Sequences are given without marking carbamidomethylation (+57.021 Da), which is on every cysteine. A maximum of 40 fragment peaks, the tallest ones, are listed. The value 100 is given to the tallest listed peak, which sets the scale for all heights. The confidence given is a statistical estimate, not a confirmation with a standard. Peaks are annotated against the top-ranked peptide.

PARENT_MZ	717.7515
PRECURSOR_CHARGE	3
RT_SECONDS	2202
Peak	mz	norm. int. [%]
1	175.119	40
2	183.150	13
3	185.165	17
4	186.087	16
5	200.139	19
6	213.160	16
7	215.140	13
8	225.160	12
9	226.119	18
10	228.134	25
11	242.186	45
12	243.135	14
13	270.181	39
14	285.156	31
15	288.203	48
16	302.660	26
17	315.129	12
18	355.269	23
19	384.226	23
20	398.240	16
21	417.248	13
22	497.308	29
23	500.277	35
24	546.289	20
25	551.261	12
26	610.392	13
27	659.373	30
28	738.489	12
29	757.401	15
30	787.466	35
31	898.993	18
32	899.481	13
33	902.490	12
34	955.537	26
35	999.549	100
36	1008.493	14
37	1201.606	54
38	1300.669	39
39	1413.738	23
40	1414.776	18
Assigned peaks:
  175.119 y1 +R
  288.203 y2 +I
  417.248 y3 +E
  546.289 y4 +E
  659.373 y5 +L
  787.466 y6 +K
  902.490 y7 +D
  999.549 y8 +P
  500.277 y8++
  1201.606 y10 +SD
  1300.669 y11 +V
  1413.738 y12 +L
  898.993 y16++
  955.537 y17++ +L
  242.186 b2 +LK
  355.269 b3 +L
  738.489 b7
  225.160 b2-NH3
  185.165 internal VL-CO
  200.139 internal VQ-CO
  213.160 internal VL
  215.140 internal LE-CO
  228.134 internal VQ
  243.135 internal LE
  270.181 internal LGV
  285.156 internal GVQ
  384.226 internal GVQV
  398.240 internal LGVQ
Candidate: LKLGVQVLVSDPDKLEEIR
Match confidence: almost certain
Mods: none
Elemental formula: C96H167N25O30
Calculated mass: 2150.2311 Da
Mass error: +0.7 ppm
Intensity explained: 80%
Bonds covered: 13 of 18
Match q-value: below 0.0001
Protein match: T-complex protein 1 subunit alpha (EmuJ_000826700, A0A068YEM2)
Stretches of unproven order: L1-K2, G4-V7, S10-D11

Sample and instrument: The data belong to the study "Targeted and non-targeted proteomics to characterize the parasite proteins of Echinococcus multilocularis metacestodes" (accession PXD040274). Sample: Echinococcus multilocularis. The sample: material: metacestode vesicle tissue; method: nanoLC C18, Q Exactive, data-dependent label-free. Peptides were generated by digestion with trypsin. Precursors were fragmented using HCD.